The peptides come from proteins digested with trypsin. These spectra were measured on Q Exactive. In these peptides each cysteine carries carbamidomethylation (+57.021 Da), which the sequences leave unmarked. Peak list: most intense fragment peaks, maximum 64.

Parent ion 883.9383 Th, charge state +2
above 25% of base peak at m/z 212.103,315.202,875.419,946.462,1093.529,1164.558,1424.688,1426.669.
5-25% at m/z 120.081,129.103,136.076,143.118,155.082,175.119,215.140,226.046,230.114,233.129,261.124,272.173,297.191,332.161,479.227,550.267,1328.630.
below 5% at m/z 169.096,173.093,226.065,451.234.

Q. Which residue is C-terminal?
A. Arginine [R].

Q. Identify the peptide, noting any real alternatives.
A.
1) ATGIPYAFAPCIAVCR (99%)

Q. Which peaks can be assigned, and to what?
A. y1 = 175.12; y7 = 875.42; y8 = 946.46; y9 = 1093.53; y10 = 1164.56; y12 = 1424.69; b2 = 173.09; b3 = 230.11; b2-H2O = 155.08; b3-H2O = 212.10; AP internal = 169.10; PY-CO internal = 233.13; PY internal = 261.12; PYA internal = 332.16; PYAF internal = 479.23; PYAFA internal = 550.27; immonium F = 120.08; immonium Y = 136.08